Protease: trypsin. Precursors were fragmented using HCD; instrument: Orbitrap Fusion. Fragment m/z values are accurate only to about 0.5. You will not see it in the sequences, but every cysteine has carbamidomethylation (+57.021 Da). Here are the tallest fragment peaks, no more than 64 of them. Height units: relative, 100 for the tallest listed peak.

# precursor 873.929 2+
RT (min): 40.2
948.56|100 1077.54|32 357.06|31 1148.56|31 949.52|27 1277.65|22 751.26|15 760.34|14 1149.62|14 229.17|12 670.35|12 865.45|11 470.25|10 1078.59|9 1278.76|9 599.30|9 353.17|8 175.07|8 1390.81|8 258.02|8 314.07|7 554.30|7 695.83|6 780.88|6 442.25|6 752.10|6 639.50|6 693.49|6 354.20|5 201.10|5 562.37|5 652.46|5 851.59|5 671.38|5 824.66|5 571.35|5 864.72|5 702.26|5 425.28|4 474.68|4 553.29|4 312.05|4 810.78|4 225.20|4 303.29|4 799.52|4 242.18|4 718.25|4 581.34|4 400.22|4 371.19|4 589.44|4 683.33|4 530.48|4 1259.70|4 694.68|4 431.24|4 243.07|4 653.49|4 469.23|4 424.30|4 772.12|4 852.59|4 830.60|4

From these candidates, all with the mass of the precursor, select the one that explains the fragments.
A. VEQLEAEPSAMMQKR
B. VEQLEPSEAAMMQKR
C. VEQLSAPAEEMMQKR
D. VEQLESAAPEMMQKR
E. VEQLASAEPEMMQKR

A, VEQLEAEPSAMMQKR.

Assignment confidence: 0.99
Fragment assignments:
175.07 → y1
201.10 → a2
229.17 → b2
303.29 → y2
357.06 → b3
431.24 → y3
442.25 → a4
470.25 → b4
562.37 → y4
571.35 → a5
581.34 → b5-H2O
599.30 → b5
639.50 → y11 2+
652.46 → b6-H2O
670.35 → b6
671.38 → b6 M+1
693.49 → y5
695.83 → y12 2+
760.34 → y13 2+
799.52 → b7
948.56 → y8
949.52 → y8 M+1
1077.54 → y9
1078.59 → y9 M+1
1148.56 → y10
1149.62 → y10 M+1
1259.70 → y11-H2O
1277.65 → y11
1278.76 → y11 M+1
1390.81 → y12